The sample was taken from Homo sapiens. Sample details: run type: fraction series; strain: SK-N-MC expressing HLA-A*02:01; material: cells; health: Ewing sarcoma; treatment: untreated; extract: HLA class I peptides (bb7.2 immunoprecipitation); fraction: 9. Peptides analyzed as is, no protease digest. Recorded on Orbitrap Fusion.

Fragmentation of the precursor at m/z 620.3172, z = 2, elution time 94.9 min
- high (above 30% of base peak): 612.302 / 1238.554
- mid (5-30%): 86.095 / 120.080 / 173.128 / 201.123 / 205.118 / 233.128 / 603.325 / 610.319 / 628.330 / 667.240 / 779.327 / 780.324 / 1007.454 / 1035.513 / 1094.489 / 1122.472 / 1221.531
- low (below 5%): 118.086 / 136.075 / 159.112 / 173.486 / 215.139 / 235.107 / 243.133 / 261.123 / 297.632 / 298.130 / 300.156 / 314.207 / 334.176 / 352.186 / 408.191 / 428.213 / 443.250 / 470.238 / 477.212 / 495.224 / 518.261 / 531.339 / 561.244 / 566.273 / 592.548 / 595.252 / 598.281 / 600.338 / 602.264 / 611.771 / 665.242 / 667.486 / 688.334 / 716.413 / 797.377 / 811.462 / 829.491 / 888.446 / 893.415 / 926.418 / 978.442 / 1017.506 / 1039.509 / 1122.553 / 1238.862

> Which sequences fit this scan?
1. SILEGQPYFSV (99%)

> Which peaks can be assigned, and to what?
{"y5+": 612.302, "b6+": 628.330, "b9+": 1035.513, "y2+": 205.118, "Imm-L/I": 86.095, "a2+": 173.128, "b2+": 201.123, "Imm-F": 120.080, "b6-H2O+": 610.319, "b8+": 888.446, "Imm-Y": 136.075, "y3+": 352.186, "y1+": 118.086, "b4+": 443.250, "int PYFS": 495.224, "y7+": 797.377, "y9+": 1039.509, "b3+": 314.207, "b9-H2O+": 1017.506, "y8+": 926.418, "b10+": 1122.553, "int LEGQ": 428.213, "int PYF": 408.191, "int LEG": 300.156, "y3-H2O+": 334.176, "a6+": 600.338}

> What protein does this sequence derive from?
Cadherin-11 (CDH11, P55287), residues 200 to 210.

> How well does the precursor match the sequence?
m/z calculated: 620.3164. Resulting error: +1.2 ppm.

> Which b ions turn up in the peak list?
b2, b3, b4, b6, b8, b9 and b10.

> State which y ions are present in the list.
y1, y2, y3, y5, y7, y8 and y9.